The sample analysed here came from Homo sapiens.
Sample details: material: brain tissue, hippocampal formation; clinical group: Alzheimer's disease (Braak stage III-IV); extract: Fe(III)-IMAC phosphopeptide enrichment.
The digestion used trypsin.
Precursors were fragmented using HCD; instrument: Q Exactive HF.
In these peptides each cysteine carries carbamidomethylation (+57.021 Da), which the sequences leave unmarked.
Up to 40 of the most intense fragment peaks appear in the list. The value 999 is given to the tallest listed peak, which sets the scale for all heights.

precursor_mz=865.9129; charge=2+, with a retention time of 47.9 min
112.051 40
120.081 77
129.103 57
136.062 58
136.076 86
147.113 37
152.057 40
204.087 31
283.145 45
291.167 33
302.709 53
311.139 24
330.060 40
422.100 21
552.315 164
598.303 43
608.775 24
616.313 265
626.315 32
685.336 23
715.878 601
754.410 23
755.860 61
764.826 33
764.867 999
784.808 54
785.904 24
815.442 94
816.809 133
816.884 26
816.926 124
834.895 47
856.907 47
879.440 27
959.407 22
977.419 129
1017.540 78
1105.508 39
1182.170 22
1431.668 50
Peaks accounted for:
y1 +K	147.113
y3 +SG	291.167
y6 +PPM	616.313
y9 +PPS(+79.97)	977.419
y10 +K	1105.508
y13 +PTQ	1431.668
y14++ +P	764.867
b6	626.315
b7 +K	754.410
y1-H2O	129.103
y6-H2O	598.303
y7-H3PO4	685.336
y9-H3PO4	879.440
y9-H2O	959.407
y11-NH3++	608.775
y14-H3PO4++	715.878
y14-H2O++	755.860
b10-H3PO4	1017.540
precursor-H3PO4++	816.926
precursor-H2O++	856.907
int. PPTQK	552.315
Leading candidate: TTPPTQKPPS(+79.97)PPMSGK (firm, 99%)
Formula: C72H120N19O26PS
Calculated monoisotopic mass: 1729.8110 Da
Precursor error: +0.1 ppm
Matched intensity: 75%
Cleavages seen: 7 of 15
Source protein: Abl interactor 2 (ABI2, Q9NYB9)
Organism: Homo sapiens